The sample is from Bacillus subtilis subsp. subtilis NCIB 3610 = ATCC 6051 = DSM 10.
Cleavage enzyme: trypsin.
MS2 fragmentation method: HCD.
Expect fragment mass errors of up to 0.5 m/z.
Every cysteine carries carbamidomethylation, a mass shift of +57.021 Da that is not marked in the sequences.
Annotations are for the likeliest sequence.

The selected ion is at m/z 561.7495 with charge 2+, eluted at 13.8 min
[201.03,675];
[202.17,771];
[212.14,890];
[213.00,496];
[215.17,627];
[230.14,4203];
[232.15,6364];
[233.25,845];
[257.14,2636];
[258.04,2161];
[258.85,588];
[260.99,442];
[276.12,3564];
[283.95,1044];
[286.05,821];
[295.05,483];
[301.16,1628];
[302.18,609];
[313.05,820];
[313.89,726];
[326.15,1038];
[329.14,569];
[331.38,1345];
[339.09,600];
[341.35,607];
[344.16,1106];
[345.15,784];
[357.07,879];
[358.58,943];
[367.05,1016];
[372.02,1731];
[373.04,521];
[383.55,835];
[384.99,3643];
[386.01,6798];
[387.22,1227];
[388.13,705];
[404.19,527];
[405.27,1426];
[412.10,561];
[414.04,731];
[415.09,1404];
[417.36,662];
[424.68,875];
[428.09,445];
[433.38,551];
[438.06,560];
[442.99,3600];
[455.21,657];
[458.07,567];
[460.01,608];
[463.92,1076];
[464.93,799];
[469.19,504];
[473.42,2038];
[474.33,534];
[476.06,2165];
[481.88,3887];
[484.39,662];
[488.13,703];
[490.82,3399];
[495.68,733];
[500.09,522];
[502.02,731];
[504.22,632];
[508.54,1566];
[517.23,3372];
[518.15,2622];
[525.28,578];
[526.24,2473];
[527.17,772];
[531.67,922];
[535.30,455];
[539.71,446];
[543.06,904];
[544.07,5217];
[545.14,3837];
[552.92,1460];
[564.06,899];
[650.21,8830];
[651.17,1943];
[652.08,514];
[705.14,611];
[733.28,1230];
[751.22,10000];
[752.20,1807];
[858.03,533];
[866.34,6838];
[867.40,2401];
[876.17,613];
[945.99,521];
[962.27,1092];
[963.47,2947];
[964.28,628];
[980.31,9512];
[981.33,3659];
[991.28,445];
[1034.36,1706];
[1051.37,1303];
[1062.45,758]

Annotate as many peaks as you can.
276.12	y2+
405.27	y3+
476.06	y4+
650.21	y6+
751.22	y7+
866.34	y8+
980.31	y9+
490.82	y9++
1051.37	y10+
526.24	y10++
257.14	b3+
372.02	b4+
458.07	y4-H2O+
733.28	y7-H2O+
962.27	y9-H2O+
1034.36	y10-NH3+
455.21	b5-H2O+
543.06	b6-NH3+
344.16	a4+
552.92	precursor-H2O++
373.04	b4+ 13C
651.17	y6+ 13C
752.20	y7+ 13C
867.40	y8+ 13C
981.33	y9+ 13C

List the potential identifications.
- AANDTSSAEEK (prob. 99%)

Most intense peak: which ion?
m/z 751.22 is due to y7+, that is, the last 7 residues (TSSAEEK), charge 1+.

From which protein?
Uncharacterized lipoprotein YdeJ (ydeJ, P96667), residues 74 to 84.